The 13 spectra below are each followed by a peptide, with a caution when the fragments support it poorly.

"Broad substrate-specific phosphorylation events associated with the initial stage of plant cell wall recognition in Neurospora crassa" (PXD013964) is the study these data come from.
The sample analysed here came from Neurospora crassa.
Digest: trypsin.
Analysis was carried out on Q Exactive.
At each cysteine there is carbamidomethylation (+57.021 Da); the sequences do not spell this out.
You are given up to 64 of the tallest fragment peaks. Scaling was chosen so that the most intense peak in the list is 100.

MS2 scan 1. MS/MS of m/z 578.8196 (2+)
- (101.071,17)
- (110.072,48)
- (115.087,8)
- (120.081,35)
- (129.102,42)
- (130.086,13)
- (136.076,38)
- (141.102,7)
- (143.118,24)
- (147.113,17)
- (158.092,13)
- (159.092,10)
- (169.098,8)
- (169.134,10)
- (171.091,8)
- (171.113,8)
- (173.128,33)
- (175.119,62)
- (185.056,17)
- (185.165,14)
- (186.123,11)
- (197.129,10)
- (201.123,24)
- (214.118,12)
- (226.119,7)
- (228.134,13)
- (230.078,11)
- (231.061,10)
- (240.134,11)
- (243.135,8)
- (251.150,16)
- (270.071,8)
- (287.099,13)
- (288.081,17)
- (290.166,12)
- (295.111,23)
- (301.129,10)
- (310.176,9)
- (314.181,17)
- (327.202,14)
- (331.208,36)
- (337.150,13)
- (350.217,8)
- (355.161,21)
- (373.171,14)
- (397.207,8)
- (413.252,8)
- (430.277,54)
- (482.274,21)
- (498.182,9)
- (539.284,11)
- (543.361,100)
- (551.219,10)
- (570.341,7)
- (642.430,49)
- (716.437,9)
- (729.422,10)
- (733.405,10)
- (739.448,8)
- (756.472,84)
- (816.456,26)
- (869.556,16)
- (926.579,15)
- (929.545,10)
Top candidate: DN(deam)GLNVIVGVR [0.98]
Annotation: 175.119 = y1+ | 331.208 = y3+ | 430.277 = y4+ | 543.361 = y5+ | 642.430 = y6+ | 756.472 = y7+ | 869.556 = y8+ | 926.579 = y9+ | 231.061 = b2+ | 288.081 = b3+ | 158.092 = y1-NH3+ | 314.181 = y3-NH3+ | 413.252 = y4-NH3+ | 739.448 = y7-NH3+ | 270.071 = b3-H2O+ | 498.182 = b5-NH3+ | 143.118 = internal GL-CO | 171.113 = internal GL | 186.123 = internal NV-CO | 214.118 = internal NV | 228.134 = internal LN | 327.202 = internal LNV

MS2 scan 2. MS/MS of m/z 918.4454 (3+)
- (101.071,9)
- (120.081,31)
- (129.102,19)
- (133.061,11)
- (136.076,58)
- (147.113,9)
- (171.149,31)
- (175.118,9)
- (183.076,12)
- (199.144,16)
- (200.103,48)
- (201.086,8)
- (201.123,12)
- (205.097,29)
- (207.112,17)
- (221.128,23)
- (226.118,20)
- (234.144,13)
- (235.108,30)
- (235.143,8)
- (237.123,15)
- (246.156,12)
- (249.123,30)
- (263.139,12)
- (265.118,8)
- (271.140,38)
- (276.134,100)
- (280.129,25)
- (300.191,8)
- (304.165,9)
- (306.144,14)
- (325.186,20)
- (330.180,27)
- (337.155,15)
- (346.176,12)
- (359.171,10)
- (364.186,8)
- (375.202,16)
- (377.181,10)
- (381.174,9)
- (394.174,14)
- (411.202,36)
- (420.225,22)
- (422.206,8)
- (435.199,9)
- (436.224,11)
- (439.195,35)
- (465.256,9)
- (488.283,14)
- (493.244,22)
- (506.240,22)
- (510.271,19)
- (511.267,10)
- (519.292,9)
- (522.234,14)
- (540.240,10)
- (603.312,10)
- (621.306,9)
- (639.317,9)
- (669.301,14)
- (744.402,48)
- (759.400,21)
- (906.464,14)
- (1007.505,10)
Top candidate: VVTYENYYNKVDEQTFGVDLEAR via the M+1 peak [0.80]
Annotation: 175.118 = y1+ | 246.156 = y2+ | 375.202 = y3+ | 488.283 = y4+ | 603.312 = y5+ | 759.400 = y7+ | 906.464 = y8+ | 1007.505 = y9+ | 199.144 = b2+ | 300.191 = b3+ | 171.149 = a2+ | 304.165 = internal FGV | 306.144 = internal TFG | 346.176 = internal VTY-H2O | 359.171 = internal QTF-H2O | 364.186 = internal VTY | 377.181 = internal QTF | 101.071 = immonium Q | 120.081 = immonium F | 136.076 = immonium Y

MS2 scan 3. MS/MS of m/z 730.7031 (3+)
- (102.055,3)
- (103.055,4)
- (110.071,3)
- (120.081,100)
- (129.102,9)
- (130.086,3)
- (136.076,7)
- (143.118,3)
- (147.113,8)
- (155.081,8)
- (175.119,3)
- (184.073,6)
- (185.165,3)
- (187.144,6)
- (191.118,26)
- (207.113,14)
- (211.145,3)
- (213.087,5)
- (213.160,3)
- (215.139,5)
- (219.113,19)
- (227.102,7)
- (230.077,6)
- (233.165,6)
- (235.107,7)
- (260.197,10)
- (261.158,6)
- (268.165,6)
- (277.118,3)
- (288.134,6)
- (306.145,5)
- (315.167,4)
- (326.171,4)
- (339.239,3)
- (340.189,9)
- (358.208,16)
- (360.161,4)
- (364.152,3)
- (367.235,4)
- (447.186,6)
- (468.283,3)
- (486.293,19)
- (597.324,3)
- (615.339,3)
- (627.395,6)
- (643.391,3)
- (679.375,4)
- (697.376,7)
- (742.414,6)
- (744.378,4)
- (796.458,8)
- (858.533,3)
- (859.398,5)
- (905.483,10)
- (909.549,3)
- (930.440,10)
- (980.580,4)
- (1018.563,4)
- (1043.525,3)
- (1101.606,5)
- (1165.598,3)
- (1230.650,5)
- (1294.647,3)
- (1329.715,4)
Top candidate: FASFETIVEM(ox)IYDRLPGGK via the M+1 peak [0.99]
Annotation: 147.113 = y1+ | 261.158 = y3+ | 358.208 = y4+ | 627.395 = y6+ | 742.414 = y7+ | 905.483 = y8+ | 1018.563 = y9+ | 1165.598 = y10+ | 1294.647 = y11+ | 219.113 = b2+ | 306.145 = b3+ | 129.102 = y1-H2O+ | 130.086 = y1-NH3+ | 1101.606 = y10-CH4SO+ | 1230.650 = y11-CH4SO+ | 1329.715 = y12-CH4SO+ | 288.134 = b3-H2O+ | 191.118 = a2+ | 155.081 = internal PG | 185.165 = internal IV-CO | 187.144 = internal TI-CO | 207.113 = internal SF-CO | 211.145 = internal LP | 213.160 = internal IV | 215.139 = internal TI | 235.107 = internal SF | 268.165 = internal LPG | 277.118 = internal FE | 364.152 = internal SFE | 102.055 = immonium E | 120.081 = immonium F | 136.076 = immonium Y

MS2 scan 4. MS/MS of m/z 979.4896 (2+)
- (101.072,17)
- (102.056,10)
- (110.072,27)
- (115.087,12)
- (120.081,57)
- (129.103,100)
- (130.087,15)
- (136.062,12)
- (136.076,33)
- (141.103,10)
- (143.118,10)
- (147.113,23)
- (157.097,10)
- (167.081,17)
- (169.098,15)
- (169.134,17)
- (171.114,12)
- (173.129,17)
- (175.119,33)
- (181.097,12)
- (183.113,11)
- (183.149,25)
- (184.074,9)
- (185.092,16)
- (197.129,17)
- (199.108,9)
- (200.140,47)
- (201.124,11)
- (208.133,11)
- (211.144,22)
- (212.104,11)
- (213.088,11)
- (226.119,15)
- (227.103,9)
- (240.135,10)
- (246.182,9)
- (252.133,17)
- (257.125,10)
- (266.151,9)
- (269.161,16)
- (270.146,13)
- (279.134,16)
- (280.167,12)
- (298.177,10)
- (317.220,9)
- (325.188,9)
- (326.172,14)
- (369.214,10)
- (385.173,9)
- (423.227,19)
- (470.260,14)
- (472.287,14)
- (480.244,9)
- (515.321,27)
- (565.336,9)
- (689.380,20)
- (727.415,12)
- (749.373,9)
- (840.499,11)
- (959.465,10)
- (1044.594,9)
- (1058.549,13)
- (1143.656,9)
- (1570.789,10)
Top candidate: AKSLS(ph)DMVELISSPTAVK via the M+2 peak [0.55]; AKS(ph)LSDMVELISSPTAVK via the M+2 peak [0.35]
Too few site-determining ions to place the modification firmly.
Annotation for the leading candidate: 147.113 = y1+ | 246.182 = y2+ | 317.220 = y3+ | 515.321 = y5+ | 689.380 = y7+ | 1044.594 = y10+ | 1143.656 = y11+ | 200.140 = b2+ | 129.103 = y1-H2O+ | 130.087 = y1-NH3+ | 183.113 = b2-NH3+ | 269.161 = b3-H2O+ | 270.146 = b3-NH3+ | 102.056 = immonium E

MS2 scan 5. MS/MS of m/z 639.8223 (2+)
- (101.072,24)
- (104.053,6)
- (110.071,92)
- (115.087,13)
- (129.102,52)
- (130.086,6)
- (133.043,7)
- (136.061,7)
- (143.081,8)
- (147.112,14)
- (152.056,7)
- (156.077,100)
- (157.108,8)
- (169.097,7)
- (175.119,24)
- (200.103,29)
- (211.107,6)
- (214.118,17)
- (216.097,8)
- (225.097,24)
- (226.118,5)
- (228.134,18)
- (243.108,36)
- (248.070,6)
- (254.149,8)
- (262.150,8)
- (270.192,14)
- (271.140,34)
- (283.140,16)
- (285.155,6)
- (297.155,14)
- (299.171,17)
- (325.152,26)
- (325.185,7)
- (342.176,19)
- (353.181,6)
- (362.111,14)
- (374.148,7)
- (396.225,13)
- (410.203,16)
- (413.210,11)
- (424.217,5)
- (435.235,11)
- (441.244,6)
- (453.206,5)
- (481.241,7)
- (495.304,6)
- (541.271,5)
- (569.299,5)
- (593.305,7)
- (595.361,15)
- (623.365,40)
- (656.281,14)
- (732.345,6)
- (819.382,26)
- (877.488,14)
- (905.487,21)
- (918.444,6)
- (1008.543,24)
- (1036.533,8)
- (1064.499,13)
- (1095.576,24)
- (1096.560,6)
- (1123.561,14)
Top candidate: RLPQQPGQMSH [0.99]
Annotation: 156.077 = y1+ | 243.108 = y2+ | 374.148 = y3+ | 656.281 = y6+ | 270.192 = b2+ | 495.304 = b4+ | 623.365 = b5+ | 905.487 = b8+ | 1036.533 = b9+ | 1123.561 = b10+ | 225.097 = y2-H2O+ | 1008.543 = a9+ | 1095.576 = a10+ | 283.140 = internal QPG | 101.072 = immonium Q | 104.053 = immonium M | 110.071 = immonium H

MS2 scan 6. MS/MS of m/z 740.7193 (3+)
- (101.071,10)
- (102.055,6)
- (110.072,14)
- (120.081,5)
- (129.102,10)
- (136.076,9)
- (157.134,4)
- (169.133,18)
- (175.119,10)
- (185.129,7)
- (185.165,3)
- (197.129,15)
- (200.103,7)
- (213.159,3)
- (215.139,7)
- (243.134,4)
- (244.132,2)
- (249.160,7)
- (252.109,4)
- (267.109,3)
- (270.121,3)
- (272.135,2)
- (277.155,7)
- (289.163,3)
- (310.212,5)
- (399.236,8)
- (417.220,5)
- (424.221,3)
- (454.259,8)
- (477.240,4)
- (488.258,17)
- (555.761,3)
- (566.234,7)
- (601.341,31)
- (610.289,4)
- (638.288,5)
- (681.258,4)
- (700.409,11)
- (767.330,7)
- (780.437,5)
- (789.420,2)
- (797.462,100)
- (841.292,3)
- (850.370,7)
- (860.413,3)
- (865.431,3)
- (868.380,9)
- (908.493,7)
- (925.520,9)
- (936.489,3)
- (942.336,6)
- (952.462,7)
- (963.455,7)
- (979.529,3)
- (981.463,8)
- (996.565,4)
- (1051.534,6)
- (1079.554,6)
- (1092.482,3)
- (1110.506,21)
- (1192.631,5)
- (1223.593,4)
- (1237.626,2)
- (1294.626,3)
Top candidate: GSLNEHETIELAQPVLAQNR via the M+1 peak [0.99]
Annotation: 175.119 = y1+ | 289.163 = y2+ | 417.220 = y3+ | 488.258 = y4+ | 601.341 = y5+ | 700.409 = y6+ | 797.462 = y7+ | 399.236 = y7++ | 925.520 = y8+ | 996.565 = y9+ | 638.288 = b6+ | 767.330 = b7+ | 868.380 = b8+ | 981.463 = b9+ | 1110.506 = b10+ | 555.761 = b10++ | 1223.593 = b11+ | 1294.626 = b12+ | 272.135 = y2-NH3+ | 780.437 = y7-NH3+ | 908.493 = y8-NH3+ | 979.529 = y9-NH3+ | 850.370 = b8-H2O+ | 963.455 = b9-H2O+ | 157.134 = internal LA-CO | 169.133 = internal PV-CO | 185.129 = internal LA | 185.165 = internal VL-CO | 197.129 = internal PV | 200.103 = internal AQ | 213.159 = internal VL | 215.139 = internal TI | 243.134 = internal IE | 267.109 = internal EH | 310.212 = internal PVL | 101.071 = immonium Q | 102.055 = immonium E | 110.072 = immonium H

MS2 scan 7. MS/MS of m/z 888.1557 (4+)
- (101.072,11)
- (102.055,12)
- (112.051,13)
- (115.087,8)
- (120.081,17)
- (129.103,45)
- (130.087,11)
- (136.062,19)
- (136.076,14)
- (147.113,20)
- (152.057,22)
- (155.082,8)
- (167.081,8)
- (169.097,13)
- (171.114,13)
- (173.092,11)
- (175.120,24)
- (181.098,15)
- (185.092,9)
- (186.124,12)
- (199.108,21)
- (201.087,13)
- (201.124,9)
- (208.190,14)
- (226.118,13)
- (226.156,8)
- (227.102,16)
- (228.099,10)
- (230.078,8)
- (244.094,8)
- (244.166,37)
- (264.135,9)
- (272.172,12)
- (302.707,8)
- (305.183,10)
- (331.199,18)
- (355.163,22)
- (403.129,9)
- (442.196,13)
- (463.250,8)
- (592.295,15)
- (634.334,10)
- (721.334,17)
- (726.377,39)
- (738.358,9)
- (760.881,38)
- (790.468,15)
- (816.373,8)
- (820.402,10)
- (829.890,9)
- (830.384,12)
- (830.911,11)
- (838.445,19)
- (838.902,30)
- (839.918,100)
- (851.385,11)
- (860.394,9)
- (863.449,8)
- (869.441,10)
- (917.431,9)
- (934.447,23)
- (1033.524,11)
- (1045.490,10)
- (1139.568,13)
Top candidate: AEDDKTEKQPT(ph)PTPTPEQPTNEVNVEESASAK via the M+2 peak [0.50]; AEDDKTEKQPTPT(ph)PTPEQPTNEVNVEESASAK via the M+2 peak [0.25]; AEDDKTEKQPTPTPT(ph)PEQPTNEVNVEESASAK via the M+2 peak [0.10]
Too few site-determining ions to place the modification firmly.
Annotation for the leading candidate: 147.113 = y1+ | 305.183 = y3+ | 463.250 = y5+ | 592.295 = y6+ | 721.334 = y7+ | 820.402 = y8+ | 934.447 = y9+ | 1033.524 = y10+ | 201.087 = b2+ | 917.431 = b8+ | 1045.490 = b9+ | 860.394 = b15++ | 129.103 = y1-H2O+ | 130.087 = y1-NH3+ | 201.124 = y2-NH3+ | 851.385 = b15-H2O++ | 173.092 = a2+ | 101.072 = immonium Q | 102.055 = immonium E

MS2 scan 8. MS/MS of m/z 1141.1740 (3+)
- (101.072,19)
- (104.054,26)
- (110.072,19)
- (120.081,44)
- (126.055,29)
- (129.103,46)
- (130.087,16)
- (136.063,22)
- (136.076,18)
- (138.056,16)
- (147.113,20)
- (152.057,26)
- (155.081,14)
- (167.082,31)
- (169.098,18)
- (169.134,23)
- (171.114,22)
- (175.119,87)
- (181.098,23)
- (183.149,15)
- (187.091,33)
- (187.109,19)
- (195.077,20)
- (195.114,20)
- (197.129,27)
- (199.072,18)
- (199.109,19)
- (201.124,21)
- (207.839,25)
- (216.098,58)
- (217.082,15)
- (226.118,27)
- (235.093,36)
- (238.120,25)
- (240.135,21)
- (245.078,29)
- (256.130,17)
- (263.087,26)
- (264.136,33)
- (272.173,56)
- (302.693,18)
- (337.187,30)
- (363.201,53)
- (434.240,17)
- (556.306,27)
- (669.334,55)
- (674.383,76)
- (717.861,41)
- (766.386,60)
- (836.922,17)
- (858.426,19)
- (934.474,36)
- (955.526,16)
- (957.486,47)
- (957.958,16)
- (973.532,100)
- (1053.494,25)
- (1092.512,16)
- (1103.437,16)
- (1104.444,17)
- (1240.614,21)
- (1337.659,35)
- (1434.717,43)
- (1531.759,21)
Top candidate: MMSQSSEASTSSVAAPVAS(ph)PPPPADVSTNPFHR via the M+1 peak [0.90]
Annotation: 175.119 = y1+ | 556.306 = y4+ | 858.426 = y7+ | 957.486 = y8+ | 1240.614 = y11+ | 1337.659 = y12+ | 669.334 = y12++ | 1434.717 = y13+ | 717.861 = y13++ | 1531.759 = y14+ | 766.386 = y14++ | 263.087 = b2+ | 934.474 = y18-H3PO4++ | 245.078 = b2-H2O+ | 235.093 = a2+ | 240.135 = internal AAP | 363.201 = internal PPPA | 101.072 = immonium Q | 104.054 = immonium M | 110.072 = immonium H | 120.081 = immonium F

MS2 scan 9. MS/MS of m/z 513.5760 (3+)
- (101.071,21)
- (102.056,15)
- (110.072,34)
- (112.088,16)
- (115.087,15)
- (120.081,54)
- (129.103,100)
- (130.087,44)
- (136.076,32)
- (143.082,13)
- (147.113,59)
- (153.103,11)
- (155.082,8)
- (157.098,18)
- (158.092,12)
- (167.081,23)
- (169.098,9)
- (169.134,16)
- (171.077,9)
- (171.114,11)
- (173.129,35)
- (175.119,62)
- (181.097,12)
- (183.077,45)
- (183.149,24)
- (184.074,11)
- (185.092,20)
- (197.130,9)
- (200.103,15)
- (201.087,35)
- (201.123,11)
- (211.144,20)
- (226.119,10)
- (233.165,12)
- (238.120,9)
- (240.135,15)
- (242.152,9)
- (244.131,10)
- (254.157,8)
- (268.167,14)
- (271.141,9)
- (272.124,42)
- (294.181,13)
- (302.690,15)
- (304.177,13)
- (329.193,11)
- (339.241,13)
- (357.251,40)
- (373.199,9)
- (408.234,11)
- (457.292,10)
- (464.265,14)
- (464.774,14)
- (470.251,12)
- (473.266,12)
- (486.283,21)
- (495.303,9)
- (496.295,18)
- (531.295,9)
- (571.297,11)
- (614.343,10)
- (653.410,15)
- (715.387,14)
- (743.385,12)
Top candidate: RPTTAAS(ph)TTTASHR via the M+1 peak [0.15]; RPTTAAST(ph)TTASHR via the M+1 peak [0.05]; RPTTAASTT(ph)TASHR via the M+1 peak [0.05]
Too few site-determining ions to place the modification firmly.
Annotation for the leading candidate: 175.119 = y1+ | 470.251 = y4+ | 571.297 = y5+ | 254.157 = b2+ | 158.092 = y1-NH3+ | 110.072 = immonium H | 112.088 = immonium R-NH3

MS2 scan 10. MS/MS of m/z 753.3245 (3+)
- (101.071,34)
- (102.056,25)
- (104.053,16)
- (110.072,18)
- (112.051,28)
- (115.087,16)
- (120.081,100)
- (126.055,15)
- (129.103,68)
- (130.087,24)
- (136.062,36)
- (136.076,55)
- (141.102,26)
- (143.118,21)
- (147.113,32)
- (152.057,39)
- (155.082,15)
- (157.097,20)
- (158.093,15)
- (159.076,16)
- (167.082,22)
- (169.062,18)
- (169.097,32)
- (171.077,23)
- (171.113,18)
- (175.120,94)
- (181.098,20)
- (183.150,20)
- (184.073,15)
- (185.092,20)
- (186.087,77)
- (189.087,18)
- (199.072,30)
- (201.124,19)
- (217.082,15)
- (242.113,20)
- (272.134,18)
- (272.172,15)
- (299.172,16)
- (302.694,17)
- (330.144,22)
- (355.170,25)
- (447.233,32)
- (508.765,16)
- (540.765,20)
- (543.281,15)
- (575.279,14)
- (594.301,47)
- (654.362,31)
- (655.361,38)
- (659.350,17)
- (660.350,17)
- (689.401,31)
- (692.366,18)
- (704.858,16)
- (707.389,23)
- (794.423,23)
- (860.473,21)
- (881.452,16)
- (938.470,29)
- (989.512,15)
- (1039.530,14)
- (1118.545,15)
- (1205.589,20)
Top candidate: RDT(ph)PLS(ph)ATSETGSSLFSNAR via the M+1 peak [0.30]; RDT(ph)PLSAT(ph)SETGSSLFSNAR via the M+1 peak [0.25]; RDT(ph)PLSATS(ph)ETGSSLFSNAR via the M+1 peak [0.25]; RDTPLS(ph)ATS(ph)ETGSSLFSNAR via the M+1 peak [0.10]
Too few site-determining ions to place the modification firmly.
Annotation for the leading candidate: 175.120 = y1+ | 447.233 = y4+ | 594.301 = y5+ | 707.389 = y6+ | 794.423 = y7+ | 881.452 = y8+ | 938.470 = y9+ | 1039.530 = y10+ | 272.134 = b2+ | 158.093 = y1-NH3+ | 355.170 = b3-H3PO4+ | 102.056 = immonium E | 120.081 = immonium F

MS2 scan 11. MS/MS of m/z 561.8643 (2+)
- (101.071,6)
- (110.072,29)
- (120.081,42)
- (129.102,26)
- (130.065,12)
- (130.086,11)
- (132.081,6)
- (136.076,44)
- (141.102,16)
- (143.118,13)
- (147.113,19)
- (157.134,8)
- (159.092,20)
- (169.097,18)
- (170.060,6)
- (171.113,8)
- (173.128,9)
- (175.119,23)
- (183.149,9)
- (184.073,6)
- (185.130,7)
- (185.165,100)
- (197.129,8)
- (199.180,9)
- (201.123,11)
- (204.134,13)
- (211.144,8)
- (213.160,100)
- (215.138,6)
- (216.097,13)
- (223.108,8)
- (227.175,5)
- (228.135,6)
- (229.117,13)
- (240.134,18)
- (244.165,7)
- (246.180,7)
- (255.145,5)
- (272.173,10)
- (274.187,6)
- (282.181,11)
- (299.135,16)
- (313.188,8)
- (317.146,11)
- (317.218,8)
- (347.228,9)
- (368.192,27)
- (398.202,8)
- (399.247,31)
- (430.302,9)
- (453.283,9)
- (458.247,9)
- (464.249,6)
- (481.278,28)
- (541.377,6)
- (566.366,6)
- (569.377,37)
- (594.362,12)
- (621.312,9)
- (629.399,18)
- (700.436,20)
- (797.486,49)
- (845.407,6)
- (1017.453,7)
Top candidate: VLLPAAQLLGK [0.99]
Annotation: 147.113 = y1+ | 204.134 = y2+ | 317.218 = y3+ | 430.302 = y4+ | 629.399 = y6+ | 700.436 = y7+ | 797.486 = y8+ | 399.247 = y8++ | 213.160 = b2+ | 129.102 = y1-H2O+ | 130.086 = y1-NH3+ | 185.165 = a2+ | 240.134 = internal PAA | 282.181 = internal LPA | 313.188 = internal AQL | 368.192 = internal PAAQ | 481.278 = internal PAAQL | 594.362 = internal PAAQLL | 101.071 = immonium Q

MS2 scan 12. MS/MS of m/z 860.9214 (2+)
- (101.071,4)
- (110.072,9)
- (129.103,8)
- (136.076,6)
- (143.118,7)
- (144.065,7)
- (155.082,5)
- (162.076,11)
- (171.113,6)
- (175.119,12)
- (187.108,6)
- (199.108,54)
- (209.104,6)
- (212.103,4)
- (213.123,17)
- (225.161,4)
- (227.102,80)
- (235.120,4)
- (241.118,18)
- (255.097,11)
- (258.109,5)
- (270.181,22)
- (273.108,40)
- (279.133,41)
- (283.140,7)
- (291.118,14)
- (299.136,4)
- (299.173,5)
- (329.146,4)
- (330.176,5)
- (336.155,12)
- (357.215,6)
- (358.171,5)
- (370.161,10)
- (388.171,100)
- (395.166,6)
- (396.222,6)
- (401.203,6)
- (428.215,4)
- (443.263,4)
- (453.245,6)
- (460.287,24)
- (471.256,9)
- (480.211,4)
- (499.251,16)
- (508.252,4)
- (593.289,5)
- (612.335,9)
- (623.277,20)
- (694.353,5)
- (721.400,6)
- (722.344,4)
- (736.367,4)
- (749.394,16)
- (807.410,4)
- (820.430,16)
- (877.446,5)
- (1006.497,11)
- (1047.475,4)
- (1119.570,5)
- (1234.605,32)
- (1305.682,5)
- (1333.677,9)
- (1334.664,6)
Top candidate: AVQEAIHAGEIDVPEE(me) [0.90]
Annotation: 162.076 = y1+ | 291.118 = y2+ | 388.171 = y3+ | 171.113 = b2+ | 299.173 = b3+ | 428.215 = b4+ | 499.251 = b5+ | 612.335 = b6+ | 749.394 = b7+ | 820.430 = b8+ | 877.446 = b9+ | 1006.497 = b10+ | 1119.570 = b11+ | 1234.605 = b12+ | 1333.677 = b13+ | 144.065 = y1-H2O+ | 273.108 = y2-H2O+ | 370.161 = y3-H2O+ | 143.118 = a2+ | 471.256 = a5+ | 721.400 = a7+ | 1305.682 = a13+ | 199.108 = internal PE-CO | 209.104 = internal HA | 227.102 = internal PE | 258.109 = internal QE | 329.146 = internal QEA | 395.166 = internal HAGE | 101.071 = immonium Q | 110.072 = immonium H

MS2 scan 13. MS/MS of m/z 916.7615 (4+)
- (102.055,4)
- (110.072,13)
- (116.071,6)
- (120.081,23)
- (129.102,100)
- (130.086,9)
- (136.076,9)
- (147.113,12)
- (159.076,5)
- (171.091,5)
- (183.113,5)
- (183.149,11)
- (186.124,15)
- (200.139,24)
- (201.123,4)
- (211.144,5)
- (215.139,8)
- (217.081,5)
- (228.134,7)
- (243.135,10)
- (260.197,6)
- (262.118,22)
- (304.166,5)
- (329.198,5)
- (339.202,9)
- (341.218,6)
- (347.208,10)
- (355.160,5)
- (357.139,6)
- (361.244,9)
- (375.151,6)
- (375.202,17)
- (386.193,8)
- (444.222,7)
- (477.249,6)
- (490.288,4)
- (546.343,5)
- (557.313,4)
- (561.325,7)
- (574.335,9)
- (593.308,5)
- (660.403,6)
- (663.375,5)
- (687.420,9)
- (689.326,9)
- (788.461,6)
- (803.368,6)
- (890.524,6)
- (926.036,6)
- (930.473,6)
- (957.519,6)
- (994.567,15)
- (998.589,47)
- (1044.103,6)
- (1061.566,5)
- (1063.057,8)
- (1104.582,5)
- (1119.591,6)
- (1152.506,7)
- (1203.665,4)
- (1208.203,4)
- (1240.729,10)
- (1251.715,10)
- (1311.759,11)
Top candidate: AKFNLLSASEVSGTGLVHAGANLLAGGKPIQVAETLK via the M+2 peak [0.99]
Annotation: 147.113 = y1+ | 260.197 = y2+ | 361.244 = y3+ | 490.288 = y4+ | 561.325 = y5+ | 660.403 = y6+ | 788.461 = y7+ | 998.589 = y9+ | 1240.729 = y12+ | 1311.759 = y13+ | 890.524 = y18++ | 926.036 = y19++ | 994.567 = y20++ | 663.375 = y20+++ | 1044.103 = y21++ | 1208.203 = y25++ | 1251.715 = y26++ | 200.139 = b2+ | 347.208 = b3+ | 574.335 = b5+ | 687.420 = b6+ | 1061.566 = b10+ | 1063.057 = b22++ | 1119.591 = b23++ | 129.102 = y1-H2O+ | 130.086 = y1-NH3+ | 183.113 = b2-NH3+ | 329.198 = b3-H2O+ | 444.222 = b4-NH3+ | 557.313 = b5-NH3+ | 546.343 = a5+ | 159.076 = internal SA | 183.149 = internal PI-CO | 186.124 = internal GK | 201.123 = internal LS | 211.144 = internal PI | 215.139 = internal TL | 217.081 = internal SE | 228.134 = internal NL | 262.118 = internal FN | 339.202 = internal PIQ | 341.218 = internal NLL | 375.151 = internal SASE | 375.202 = internal FNL | 102.055 = immonium E | 110.072 = immonium H | 120.081 = immonium F